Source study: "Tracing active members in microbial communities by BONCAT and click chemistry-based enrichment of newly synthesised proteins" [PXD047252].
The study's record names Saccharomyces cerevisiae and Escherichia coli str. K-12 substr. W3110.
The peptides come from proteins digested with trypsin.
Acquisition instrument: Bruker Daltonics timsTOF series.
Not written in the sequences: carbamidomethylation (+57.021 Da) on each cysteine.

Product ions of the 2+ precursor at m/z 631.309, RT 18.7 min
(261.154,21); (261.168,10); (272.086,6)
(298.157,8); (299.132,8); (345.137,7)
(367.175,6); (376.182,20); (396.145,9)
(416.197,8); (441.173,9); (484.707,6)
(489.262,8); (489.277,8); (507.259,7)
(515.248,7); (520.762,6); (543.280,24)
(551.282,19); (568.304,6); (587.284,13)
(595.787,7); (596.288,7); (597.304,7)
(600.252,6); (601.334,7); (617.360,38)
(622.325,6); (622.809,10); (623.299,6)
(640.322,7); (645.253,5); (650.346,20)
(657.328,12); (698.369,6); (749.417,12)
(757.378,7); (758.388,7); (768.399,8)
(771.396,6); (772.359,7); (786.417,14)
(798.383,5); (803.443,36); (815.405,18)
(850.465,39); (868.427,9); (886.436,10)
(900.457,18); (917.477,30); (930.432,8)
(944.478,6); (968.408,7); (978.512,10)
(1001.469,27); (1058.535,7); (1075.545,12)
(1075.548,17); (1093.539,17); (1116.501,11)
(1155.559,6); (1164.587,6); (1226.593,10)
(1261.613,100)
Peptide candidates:
1. ADGTNWKIDNK (99%)
Modifications: none
Formula: C54H84N16O19
Calculated mass: 1260.6099 Da
Intensity explained: 50%
Protein match: D-galactose/methyl-galactoside binding periplasmic protein MglB (mglB, P0AEE5)
Position in protein: 302-312
Organism: Escherichia coli
Neutral mass: 1260.603 Da
Specificity: one end was not made by the enzyme
Matched peaks: 261.154 = y2 +NK, 376.182 = y3 +D, 489.262 = y4 +I, 617.360 = y5 +K, 803.443 = y6 +W, 917.477 = y7 +N, 1075.548 = y9 +GT, 595.787 = y10^2 +D, 345.137 = b4, 645.253 = b6 +NW, 886.436 = b8 +KI, 1001.469 = b9 +D, 786.417 = y6-NH3, 900.457 = y7-NH3, 1058.535 = y9-NH3, 587.284 = y10-NH3^2, 441.173 = b5-H2O, 868.427 = b8-H2O, 622.809 = precursor-NH3^2, 1261.613 = precursor, 596.288 = y10^2 isotope